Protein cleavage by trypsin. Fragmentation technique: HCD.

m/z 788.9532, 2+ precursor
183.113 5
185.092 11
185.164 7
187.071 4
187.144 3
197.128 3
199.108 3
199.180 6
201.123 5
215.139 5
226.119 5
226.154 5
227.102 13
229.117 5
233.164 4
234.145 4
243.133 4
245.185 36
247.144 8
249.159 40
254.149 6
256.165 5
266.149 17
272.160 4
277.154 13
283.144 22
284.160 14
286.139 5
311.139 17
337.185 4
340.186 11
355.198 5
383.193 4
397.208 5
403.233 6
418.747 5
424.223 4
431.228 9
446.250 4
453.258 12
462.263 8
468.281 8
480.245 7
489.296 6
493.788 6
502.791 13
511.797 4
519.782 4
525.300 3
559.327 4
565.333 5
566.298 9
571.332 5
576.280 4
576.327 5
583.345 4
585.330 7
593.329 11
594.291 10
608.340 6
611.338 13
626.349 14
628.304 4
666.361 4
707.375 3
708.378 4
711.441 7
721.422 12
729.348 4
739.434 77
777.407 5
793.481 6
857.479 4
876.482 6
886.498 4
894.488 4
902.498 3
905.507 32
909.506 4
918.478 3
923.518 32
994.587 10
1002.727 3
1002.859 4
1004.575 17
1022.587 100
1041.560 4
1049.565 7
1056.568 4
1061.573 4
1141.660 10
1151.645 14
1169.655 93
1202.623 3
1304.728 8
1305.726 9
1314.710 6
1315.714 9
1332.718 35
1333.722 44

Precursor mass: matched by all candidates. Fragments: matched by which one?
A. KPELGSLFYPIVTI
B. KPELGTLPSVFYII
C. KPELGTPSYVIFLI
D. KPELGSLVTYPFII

B, that is, KPELGTLPSVFYII. The number of matched b and y ions is 4 for A, 15 for B, 8 for C and 7 for D.

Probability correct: 99%
Interpreted peaks:
mz,ion
185.092,int PS
187.144,int TL-CO
197.128,int TL-H2O
199.108,int PE-CO
215.139,int TL
226.154,b2
227.102,int PE
243.133,int EL
245.185,y2
247.144,int VF
249.159,int YI-CO
254.149,int LGT-H2O
266.149,int PSV-H2O
272.160,int LGT
277.154,int YI
283.144,int FY-CO
284.160,int PSV
311.139,int FY
337.185,b3-H2O
340.186,int PEL
355.198,b3
397.208,int PELG
418.747,b8 2+
424.223,int FYI
431.228,int PSVF
453.258,b9-H2O 2+
462.263,b9 2+
468.281,b4
502.791,b10-H2O 2+
511.797,b10 2+
525.300,b5
576.327,b11-H2O 2+
585.330,b11 2+
594.291,int PSVFY
608.340,b6-H2O
611.338,int PELGTL
626.349,b6
707.375,int PSVFYI
711.441,a7
721.422,b7-H2O
739.434,b7
905.507,b9-H2O
923.518,b9
994.587,a10
1004.575,b10-H2O
1022.587,b10
1141.660,a11
1151.645,b11-H2O
1169.655,b11
1304.728,a12
1305.726,a12 iso1
1314.710,b12-H2O
1315.714,b12-H2O iso1
1332.718,b12
1333.722,b12 iso1